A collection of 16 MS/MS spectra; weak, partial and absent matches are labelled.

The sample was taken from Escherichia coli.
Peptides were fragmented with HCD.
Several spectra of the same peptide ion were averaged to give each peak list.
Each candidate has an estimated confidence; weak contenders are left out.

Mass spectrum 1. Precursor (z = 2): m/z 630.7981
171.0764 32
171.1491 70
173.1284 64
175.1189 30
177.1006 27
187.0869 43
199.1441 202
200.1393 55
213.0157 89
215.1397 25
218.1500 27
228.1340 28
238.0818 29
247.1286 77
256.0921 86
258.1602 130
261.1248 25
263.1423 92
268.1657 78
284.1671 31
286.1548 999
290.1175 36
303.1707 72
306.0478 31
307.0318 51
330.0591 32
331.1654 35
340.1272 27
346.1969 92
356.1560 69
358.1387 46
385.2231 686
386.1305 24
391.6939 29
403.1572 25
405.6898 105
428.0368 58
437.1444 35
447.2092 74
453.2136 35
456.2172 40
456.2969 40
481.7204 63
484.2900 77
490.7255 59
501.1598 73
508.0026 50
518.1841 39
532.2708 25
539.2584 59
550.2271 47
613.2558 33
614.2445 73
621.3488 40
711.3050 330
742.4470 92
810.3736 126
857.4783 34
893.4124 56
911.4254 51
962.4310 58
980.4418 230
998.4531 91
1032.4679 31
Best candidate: HSTGGVGDVTSLM
ID confidence: probable, 90%
Annotated peaks: b6-H2O++ 261.1248; y2 263.1423; b8++ 356.1560; b9++ 405.6898; b10-H2O++ 447.2092; b10++ 456.2172; b11-H2O++ 490.7255; b6 539.2584; b8 711.3050; b9 810.3736; b10-H2O 893.4124; b10 911.4254; b11-H2O 980.4418; b11 998.4531

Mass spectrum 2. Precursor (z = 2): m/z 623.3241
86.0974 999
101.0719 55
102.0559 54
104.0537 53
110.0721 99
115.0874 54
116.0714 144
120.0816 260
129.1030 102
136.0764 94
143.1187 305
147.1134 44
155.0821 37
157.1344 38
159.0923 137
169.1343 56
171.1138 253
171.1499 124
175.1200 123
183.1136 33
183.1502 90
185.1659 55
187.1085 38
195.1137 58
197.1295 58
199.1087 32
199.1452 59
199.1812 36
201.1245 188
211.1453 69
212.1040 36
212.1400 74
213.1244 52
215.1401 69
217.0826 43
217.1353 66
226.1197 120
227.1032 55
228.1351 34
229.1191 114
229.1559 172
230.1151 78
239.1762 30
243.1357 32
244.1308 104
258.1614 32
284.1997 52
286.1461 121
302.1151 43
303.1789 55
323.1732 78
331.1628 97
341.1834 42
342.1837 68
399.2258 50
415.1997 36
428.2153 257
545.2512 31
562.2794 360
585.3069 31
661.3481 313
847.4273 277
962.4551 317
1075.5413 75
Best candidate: GLLDWVMQQR
ID confidence: confident, 99%
Annotated peaks: immonium L/I 86.0974; immonium Q 101.0719; immonium M 104.0537; a2 143.1187; immonium W 159.0923; b2 171.1138; y1 175.1200; internal LD-CO 201.1245; internal LD 229.1191; b3 284.1997; internal DW 302.1151; y2 303.1789; b4 399.2258; internal LDW 415.1997; y4-NH3 545.2512; y4 562.2794; b5 585.3069; y5 661.3481; y6 847.4273; y7 962.4551; y8 1075.5413

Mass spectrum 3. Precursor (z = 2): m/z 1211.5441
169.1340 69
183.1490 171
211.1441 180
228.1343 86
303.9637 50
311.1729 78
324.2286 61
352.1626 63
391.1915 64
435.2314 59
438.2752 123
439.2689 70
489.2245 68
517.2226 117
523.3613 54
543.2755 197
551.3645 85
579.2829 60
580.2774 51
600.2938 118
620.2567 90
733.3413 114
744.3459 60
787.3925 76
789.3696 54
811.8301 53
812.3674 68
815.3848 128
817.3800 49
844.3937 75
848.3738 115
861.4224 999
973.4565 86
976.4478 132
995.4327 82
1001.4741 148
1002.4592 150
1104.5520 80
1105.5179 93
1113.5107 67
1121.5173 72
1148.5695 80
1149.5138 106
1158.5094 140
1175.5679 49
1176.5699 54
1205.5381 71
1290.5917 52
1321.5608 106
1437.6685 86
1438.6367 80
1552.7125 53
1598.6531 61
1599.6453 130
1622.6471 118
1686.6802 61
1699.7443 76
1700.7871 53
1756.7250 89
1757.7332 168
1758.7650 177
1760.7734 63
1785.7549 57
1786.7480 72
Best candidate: HDVHMIDFYYWDISGPGAGLE
ID confidence: confident, 99%
Annotated peaks: b3 352.1626; b4 489.2245; y6 543.2755; y7 600.2938; b5 620.2567; b6 733.3413; b12++ 811.8301; b7 848.3738; b8 995.4327; b9 1158.5094; b10 1321.5608; b12 1622.6471

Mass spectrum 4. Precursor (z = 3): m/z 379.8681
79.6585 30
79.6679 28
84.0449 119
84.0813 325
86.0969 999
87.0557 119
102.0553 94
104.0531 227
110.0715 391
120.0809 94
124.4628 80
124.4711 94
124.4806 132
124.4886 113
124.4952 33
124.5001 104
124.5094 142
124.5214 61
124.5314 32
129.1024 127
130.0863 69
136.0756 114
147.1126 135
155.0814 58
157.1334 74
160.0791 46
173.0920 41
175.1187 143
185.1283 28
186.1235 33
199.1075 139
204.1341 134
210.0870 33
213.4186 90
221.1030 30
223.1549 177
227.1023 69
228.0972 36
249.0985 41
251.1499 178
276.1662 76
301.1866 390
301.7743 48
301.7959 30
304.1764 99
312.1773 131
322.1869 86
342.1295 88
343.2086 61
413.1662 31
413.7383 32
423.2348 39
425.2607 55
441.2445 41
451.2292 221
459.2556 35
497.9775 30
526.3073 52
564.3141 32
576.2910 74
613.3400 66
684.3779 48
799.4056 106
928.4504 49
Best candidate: HIAELN(deam)GTPGK
ID confidence: confident, 99%
Annotated peaks: immonium E-H2O 84.0449; immonium K-NH3 84.0813; immonium L/I 86.0969; immonium E 102.0553; immonium H 110.0715; y1-H2O 129.1024; y1-NH3 130.0863; y1 147.1126; internal PG 155.0814; internal IA-CO 157.1334; internal IA 185.1283; y2-H2O 186.1235; internal TP 199.1075; y2 204.1341; a2 223.1549; b2 251.1499; y3 301.1866; b3-H2O 304.1764; b3 322.1869; a4 423.2348; y5-H2O 441.2445; b4 451.2292; y5 459.2556; b5 564.3141

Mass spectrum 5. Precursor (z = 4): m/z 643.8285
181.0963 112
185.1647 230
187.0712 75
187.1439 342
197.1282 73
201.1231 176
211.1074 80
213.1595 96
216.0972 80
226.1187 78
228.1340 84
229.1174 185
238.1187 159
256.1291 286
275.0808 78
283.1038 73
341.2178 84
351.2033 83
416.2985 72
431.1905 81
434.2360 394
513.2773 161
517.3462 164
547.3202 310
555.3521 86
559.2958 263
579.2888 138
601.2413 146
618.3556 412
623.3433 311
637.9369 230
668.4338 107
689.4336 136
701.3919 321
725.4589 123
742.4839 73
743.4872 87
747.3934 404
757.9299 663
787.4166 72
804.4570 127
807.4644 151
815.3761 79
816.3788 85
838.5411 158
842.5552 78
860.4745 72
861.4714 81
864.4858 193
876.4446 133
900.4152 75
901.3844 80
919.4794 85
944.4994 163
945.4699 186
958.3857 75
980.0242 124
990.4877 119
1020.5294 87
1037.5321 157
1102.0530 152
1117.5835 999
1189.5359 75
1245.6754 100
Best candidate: GPTLEDAC(cam)N(deam)VLGVKPTDDATTIKR
ID confidence: confident, 99%
Annotated peaks: a3 228.1340; b3-H2O 238.1187; b3 256.1291; b4-H2O 351.2033; y3 416.2985; y4 517.3462; y10++ 559.2958; internal PTDDAT 601.2413; y11++ 623.3433; y6 689.4336; y13++ 701.3919; y14++ 757.9299; y7 804.4570; y15++ 807.4644; y8 919.4794; y9 1020.5294; y10 1117.5835; y11 1245.6754

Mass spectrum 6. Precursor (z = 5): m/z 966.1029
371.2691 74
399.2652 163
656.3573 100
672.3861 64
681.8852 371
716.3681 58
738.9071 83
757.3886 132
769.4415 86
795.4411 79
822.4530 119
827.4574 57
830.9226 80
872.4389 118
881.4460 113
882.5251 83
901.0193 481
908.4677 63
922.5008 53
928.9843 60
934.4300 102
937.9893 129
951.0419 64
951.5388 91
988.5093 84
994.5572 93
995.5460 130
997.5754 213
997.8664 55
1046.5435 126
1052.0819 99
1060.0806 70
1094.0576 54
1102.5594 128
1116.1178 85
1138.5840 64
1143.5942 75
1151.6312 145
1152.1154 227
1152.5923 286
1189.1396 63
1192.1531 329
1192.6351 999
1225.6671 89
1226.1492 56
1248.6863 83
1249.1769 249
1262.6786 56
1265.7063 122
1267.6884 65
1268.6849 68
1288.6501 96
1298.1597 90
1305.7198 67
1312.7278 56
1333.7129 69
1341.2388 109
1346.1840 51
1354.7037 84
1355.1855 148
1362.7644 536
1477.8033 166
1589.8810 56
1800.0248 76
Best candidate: GRDGKLTVEDLTGGNFTITN(deam)GGVFGSLMSTPIINPPQSAILGMHAIK
ID confidence: probable, 85%
Close rivals: another sequence or form, unlikely, 15%
Annotated peaks: y6 656.3573; y13++ 681.8852; y14++ 738.9071; b15++ 757.3886; y7 769.4415; y15++ 795.4411; b16++ 830.9226; b17-H2O++ 872.4389; b17++ 881.4460; y8 882.5251; b18-H2O++ 928.9843; b18++ 937.9893; y18++ 951.0419; y18++ iso1 951.5388; b19++ 988.5093; y19++ 994.5572; y20++ 1060.0806; y11-NH3 1151.6312; b23++ 1152.5923; y12-NH3 1248.6863; y12 1265.7063; b27-NH3++ 1346.1840; y13 1362.7644; y15 1589.8810; y17 1800.0248

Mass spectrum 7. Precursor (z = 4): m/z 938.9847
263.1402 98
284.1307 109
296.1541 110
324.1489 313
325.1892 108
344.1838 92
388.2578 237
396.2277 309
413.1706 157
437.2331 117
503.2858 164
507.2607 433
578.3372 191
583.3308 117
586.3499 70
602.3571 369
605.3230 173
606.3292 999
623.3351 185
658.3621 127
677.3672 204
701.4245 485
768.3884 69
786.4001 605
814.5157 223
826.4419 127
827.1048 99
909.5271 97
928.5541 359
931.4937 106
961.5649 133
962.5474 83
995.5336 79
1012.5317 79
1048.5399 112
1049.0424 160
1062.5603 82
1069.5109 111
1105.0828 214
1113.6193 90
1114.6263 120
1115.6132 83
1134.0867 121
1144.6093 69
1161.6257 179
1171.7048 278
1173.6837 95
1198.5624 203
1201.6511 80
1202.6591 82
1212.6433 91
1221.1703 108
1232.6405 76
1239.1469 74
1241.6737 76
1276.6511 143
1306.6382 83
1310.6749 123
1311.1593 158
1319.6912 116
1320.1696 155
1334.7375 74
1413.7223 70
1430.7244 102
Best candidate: HWISVYPGEEISEALLRDLIN(deam)DSWNLVVDGLAK
ID confidence: confident, 99%
Annotated peaks: internal VY 263.1402; internal PGE 284.1307; a2 296.1541; b2 324.1489; y4 388.2578; internal PGEE 413.1706; b3 437.2331; y5 503.2858; y6 602.3571; b5-H2O 605.3230; b5 623.3351; y7 701.4245; b6-H2O 768.3884; b6 786.4001; y8 814.5157; y9 928.5541; b18++ 1048.5399; b18++ iso1 1049.0424; b9 1069.5109; b19++ 1105.0828; y20++ 1113.6193; y10 1114.6263; y10 iso1 1115.6132; b20++ 1161.6257; b10 1198.5624; y11 1201.6511; y11 iso1 1202.6591; y22-H2O++ 1212.6433; b22++ 1276.6511; b23-H2O++ 1311.1593; b23++ 1320.1696; y13-H2O 1413.7223

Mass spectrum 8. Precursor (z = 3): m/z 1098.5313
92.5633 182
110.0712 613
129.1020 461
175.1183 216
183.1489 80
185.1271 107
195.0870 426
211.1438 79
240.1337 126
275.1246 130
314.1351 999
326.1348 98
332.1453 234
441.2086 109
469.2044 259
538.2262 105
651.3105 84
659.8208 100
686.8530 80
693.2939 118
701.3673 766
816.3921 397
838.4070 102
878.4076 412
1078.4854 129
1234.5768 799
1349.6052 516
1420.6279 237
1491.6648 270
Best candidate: HGHHSHGKPLTEVEQKAAN(deam)GVFDDANVQNR
ID confidence: probable, 90%
Annotated peaks: immonium H 110.0712; y1 175.1183; internal PL-CO 183.1489; b2 195.0870; internal PL 211.1438; internal HH 275.1246; b3-H2O 314.1351; b3 332.1453; a4 441.2086; b4 469.2044; b5-H2O 538.2262; b12-NH3++ 651.3105; b12++ 659.8208; b6 693.2939; y6 701.3673; y7 816.3921; b8 878.4076; y9 1078.4854; y11 1234.5768; y12 1349.6052; y13 1420.6279; y14 1491.6648

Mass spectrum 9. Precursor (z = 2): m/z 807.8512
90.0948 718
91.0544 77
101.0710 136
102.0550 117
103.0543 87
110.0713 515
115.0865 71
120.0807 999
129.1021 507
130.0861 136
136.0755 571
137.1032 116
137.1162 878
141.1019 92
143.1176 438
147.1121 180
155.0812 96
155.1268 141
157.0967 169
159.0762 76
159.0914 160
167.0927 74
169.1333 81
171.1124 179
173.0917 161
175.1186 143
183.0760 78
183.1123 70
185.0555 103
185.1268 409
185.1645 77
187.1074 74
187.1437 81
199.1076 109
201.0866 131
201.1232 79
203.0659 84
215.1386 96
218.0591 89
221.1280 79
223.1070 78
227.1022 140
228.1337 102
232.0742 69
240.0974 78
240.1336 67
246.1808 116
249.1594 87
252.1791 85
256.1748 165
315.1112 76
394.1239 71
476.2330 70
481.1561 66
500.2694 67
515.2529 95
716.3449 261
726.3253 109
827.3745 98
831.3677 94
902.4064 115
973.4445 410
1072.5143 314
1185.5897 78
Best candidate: GLN(deam)DVNCATSYDDVK
ID confidence: possible, 60%
Close rivals: GLNDVN(deam)CATSYDDVK, unlikely, 30%
Too few site-determining ions to place the modification firmly.
Annotated peaks (first sequence): y1-H2O 129.1021; y1-NH3 130.0861; immonium Y 136.0755; a2 143.1176; y1 147.1121; b2 171.1124; y2 246.1808; y4 476.2330; y6 726.3253; y7 827.3745

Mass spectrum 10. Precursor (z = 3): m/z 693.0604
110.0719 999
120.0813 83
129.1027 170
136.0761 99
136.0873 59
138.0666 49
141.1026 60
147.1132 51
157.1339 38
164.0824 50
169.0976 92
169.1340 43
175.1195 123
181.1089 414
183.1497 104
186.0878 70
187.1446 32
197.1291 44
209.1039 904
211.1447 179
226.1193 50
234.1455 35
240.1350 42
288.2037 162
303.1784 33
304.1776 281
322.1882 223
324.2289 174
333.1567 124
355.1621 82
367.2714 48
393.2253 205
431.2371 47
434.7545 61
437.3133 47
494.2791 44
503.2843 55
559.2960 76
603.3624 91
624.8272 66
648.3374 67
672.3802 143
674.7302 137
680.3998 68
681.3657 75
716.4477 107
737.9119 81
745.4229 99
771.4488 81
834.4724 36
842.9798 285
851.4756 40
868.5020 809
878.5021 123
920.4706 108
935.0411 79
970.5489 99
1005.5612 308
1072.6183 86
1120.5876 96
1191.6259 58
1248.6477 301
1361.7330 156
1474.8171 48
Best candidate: HAIAPLLLGADHPVLQQQR
ID confidence: confident, 99%
Annotated peaks: immonium H 110.0719; internal AP-CO 141.1026; internal AP 169.0976; internal PV-CO 169.1340; y1 175.1195; a2 181.1089; internal PL-CO 183.1497; internal PV 197.1291; b2 209.1039; internal PL 211.1447; y2 303.1784; b3-H2O 304.1776; b3 322.1882; internal PLL 324.2289; b4 393.2253; y3 431.2371; y7++ 434.7545; internal PLLL 437.3133; y8++ 503.2843; y4 559.2960; b6 603.3624; y11++ 624.8272; y5 672.3802; y12++ 681.3657; b7 716.4477; y13++ 737.9119; y6 771.4488; y15-NH3++ 834.4724; y15++ 842.9798; y7-NH3 851.4756; y7 868.5020; y16++ 878.5021; y17++ 935.0411; y8 1005.5612; b11 1072.6183; y9 1120.5876; y10 1191.6259; y11 1248.6477; y12 1361.7330; y13 1474.8171

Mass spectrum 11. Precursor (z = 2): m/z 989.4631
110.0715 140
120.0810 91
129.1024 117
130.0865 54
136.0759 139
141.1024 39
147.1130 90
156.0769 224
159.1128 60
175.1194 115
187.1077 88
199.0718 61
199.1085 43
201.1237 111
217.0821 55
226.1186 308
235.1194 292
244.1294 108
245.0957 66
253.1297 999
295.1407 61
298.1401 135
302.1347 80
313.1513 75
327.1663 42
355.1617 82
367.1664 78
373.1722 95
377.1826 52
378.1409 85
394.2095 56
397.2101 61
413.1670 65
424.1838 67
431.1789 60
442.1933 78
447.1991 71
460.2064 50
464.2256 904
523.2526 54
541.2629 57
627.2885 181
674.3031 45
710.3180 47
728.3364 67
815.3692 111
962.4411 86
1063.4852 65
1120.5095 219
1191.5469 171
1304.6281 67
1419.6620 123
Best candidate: GSVESVDLAGTFSTYPNPH
ID confidence: confident, 99%
Annotated peaks: immonium H 110.0715; immonium F 120.0810; immonium Y 136.0759; y1 156.0769; internal SV-CO 159.1128; internal SV 187.1077; internal ES-H2O 199.0718; internal ES 217.0821; b3-H2O 226.1186; y2-H2O 235.1194; b3 244.1294; y2 253.1297; internal SVD 302.1347; b4-H2O 355.1617; b4 373.1722; internal AGTF 377.1826; internal ESVD 431.1789; b5-H2O 442.1933; y4-NH3 447.1991; b5 460.2064; y4 464.2256; b6-H2O 541.2629; y5 627.2885; b7 674.3031; y6 728.3364; y7 815.3692; y8 962.4411; y9 1063.4852; y10 1120.5095; y11 1191.5469; y12 1304.6281; y13 1419.6620

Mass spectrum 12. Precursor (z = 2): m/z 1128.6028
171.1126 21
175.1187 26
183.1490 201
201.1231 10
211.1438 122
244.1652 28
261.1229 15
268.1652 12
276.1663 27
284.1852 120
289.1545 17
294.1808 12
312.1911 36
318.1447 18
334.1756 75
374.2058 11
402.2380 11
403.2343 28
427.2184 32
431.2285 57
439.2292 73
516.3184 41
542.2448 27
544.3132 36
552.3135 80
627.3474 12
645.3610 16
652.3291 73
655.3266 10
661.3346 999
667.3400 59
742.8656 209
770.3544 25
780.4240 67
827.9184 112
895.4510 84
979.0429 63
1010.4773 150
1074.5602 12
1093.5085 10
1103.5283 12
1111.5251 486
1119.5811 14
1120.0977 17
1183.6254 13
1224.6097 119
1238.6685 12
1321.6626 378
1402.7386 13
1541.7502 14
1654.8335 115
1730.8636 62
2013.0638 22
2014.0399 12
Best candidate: GVFN(deam)LVLGRGETVGQELAGNPK
ID confidence: possible, 55%
Close rivals: QQRITPHIISQIM(ox)EFAATR, unlikely, 15%; another sequence or form, unlikely, 30%
Different peptides fit this precursor.
Annotated peaks (first sequence): y2 244.1652; a3 276.1663; y9-H2O 895.4510; parent-H2O++ 1119.5811; parent-NH3++ 1120.0977; y12-H2O 1224.6097; b20 2013.0638; b20 iso1 2014.0399

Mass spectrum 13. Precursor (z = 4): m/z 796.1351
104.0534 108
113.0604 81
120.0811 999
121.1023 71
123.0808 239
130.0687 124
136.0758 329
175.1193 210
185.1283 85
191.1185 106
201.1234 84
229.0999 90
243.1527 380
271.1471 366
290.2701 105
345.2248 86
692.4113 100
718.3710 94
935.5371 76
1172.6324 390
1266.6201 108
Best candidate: GPEFLDDLQGMFAFALYDSEKDAYLIGR
ID confidence: possible, 60%
Close rivals: another sequence or form, possible, 40%
Annotated peaks: immonium M 104.0534; immonium F 120.0811; immonium Y 136.0758; y1 175.1193; internal AL 185.1283; y3 345.2248; y6 692.4113; y8 935.5371

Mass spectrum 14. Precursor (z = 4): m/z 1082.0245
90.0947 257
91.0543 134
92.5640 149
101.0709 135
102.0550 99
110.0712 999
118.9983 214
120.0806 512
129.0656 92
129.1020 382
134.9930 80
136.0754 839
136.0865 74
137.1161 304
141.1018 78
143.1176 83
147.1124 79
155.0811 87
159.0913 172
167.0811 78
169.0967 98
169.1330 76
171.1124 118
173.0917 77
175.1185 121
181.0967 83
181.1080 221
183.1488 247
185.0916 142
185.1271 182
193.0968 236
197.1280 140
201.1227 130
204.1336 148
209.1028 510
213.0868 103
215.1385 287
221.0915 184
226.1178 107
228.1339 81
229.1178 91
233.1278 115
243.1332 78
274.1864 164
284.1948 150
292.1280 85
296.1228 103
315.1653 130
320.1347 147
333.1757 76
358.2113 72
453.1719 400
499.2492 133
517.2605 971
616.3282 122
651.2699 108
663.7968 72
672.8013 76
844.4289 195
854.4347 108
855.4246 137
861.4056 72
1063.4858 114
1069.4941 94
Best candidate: HAEDPTPLVCHGSWPGVITREPAGTGGFGYDPIFFVPSEGK
ID confidence: probable, 90%
Annotated peaks: internal AG-CO 101.0709; immonium E 102.0550; immonium H 110.0712; immonium F 120.0806; internal AG 129.0656; y1-H2O 129.1020; immonium Y 136.0754; internal PA-CO 141.1018; y1 147.1124; internal PG 155.0811; immonium W 159.0913; internal PS-H2O 167.0811; internal PA 169.0967; internal VP-CO 169.1330; a2 181.1080; internal PS 185.0916; internal GY-CO 193.0968; internal VP 197.1280; y2 204.1336; b2 209.1028; internal DP 213.0868; internal IT 215.1385; internal GY 221.0915; internal PAG 226.1178; y3-H2O 315.1653; b3-H2O 320.1347; y3 333.1757; internal PIF 358.2113; b4 453.1719; y5-H2O 499.2492; y5 517.2605; y6 616.3282; b6 651.2699; b13-H2O++ 663.7968; b13++ 672.8013; b8 861.4056; b10 1063.4858

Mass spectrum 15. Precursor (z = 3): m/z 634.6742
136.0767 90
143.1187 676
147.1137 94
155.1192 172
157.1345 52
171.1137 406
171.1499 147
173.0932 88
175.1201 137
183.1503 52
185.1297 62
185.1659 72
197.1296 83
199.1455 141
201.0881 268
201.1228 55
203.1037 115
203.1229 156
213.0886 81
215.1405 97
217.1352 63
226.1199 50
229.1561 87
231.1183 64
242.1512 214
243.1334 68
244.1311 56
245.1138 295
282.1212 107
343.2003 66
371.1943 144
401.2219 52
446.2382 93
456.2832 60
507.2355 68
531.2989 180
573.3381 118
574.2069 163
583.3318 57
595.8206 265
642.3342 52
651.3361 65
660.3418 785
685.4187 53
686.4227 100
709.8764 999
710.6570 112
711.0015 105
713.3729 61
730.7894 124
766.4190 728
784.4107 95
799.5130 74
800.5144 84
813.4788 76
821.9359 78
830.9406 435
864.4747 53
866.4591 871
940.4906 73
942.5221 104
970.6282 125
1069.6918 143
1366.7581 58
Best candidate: GIAELVEEFIAAGRPSSR
ID confidence: confident, 99%
Annotated peaks: a2 143.1187; internal IA-CO 157.1345; b2 171.1137; internal AE-CO 173.0932; y1 175.1201; internal IA 185.1297; internal AE 201.0881; internal EL-CO 215.1405; b3 242.1512; internal EL 243.1334; a4 343.2003; b4 371.1943; y8++ 401.2219; y4 446.2382; y10++ 531.2989; y11++ 595.8206; y6-NH3 642.3342; y12-H2O++ 651.3361; y12++ 660.3418; y13++ 709.8764; y7-NH3 713.3729; y14++ 766.4190; y8-NH3 784.4107; y15-H2O++ 821.9359; y15++ 830.9406; y16++ 866.4591

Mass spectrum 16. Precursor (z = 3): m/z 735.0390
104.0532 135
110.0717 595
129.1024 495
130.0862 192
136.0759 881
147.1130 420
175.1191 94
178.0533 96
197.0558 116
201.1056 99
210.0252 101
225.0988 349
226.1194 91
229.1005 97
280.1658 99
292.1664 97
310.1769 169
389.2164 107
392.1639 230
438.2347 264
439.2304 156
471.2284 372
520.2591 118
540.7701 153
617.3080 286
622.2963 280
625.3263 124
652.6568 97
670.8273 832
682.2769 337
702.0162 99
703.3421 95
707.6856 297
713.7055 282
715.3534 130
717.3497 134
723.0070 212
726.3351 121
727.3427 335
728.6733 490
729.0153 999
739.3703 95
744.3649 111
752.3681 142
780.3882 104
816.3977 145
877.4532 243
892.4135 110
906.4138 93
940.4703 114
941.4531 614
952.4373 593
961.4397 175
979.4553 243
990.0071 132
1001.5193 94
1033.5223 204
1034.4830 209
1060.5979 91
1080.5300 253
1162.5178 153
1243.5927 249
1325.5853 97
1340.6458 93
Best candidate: HSVSTLNQEM(ox)TQLNKETVK
ID confidence: probable, 90%
Annotated peaks: immonium M 104.0532; immonium H 110.0717; y1-H2O 129.1024; y1-NH3 130.0862; y1 147.1130; b2 225.0988; b6 625.3263; parent-CH4SO+++ 713.7055; b7 739.3703; y16++ 940.4703; b17++ 979.4553; y17++ 990.0071; y18-CH4SO++ 1001.5193; y18++ 1033.5223; y9 1060.5979